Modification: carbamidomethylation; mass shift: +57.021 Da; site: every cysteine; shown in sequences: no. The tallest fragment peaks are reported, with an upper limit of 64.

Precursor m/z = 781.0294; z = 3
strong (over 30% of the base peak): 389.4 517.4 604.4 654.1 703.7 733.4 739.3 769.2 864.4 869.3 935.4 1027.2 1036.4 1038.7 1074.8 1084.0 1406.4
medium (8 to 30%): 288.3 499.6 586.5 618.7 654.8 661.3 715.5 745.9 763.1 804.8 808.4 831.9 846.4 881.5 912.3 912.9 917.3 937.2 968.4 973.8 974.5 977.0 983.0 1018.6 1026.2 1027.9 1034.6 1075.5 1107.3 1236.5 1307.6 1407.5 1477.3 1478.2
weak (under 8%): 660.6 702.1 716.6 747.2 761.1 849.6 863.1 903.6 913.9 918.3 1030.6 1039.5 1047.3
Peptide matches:
* SCEGQVFEVAEAVAMESQTIR (very strong, 99%)
Theoretical neutral mass: 2340.0726 Da; Bonds covered: 14 of 20; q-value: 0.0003; Source protein: SKP1-like protein 20 (SKP20, Q651E8)
Ion assignments:
288.3,y2
389.4,y3
517.4,y4
604.4,y5
618.7,b11++
661.3,b6
703.7,b13++
715.5,y6-H2O
716.6,y6-H2O 13C
733.4,y6
739.3,b14++
804.8,b15++
808.4,b7
831.9,y15-H2O++
846.4,y7-H2O
864.4,y7
869.3,b16++
881.5,y16-H2O++
912.9,b17++
935.4,y8
968.4,b18-H2O++ or b18-NH3++
974.5,y18-NH3++ or y18-H2O++
977.0,b18++
983.0,y18++
1018.6,b19-H2O++ or b9-H2O
1027.2,b19++
1034.6,y9
1036.4,b9
1038.7,y19-H2O++
1084.0,b20++
1236.5,b11
1307.6,b12

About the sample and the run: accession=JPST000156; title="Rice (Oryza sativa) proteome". Sample from Oryza sativa. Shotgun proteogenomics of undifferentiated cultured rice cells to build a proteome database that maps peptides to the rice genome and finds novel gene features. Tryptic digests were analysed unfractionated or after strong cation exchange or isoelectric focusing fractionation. Conditions of this sample: material: undifferentiated cultured cells; extract: tryptic digest; fraction: IEF fraction 1. The proteins had been digested by trypsin. These spectra were measured on LTQ Orbitrap. Fragment masses are of low resolution, good to about 0.5 m/z.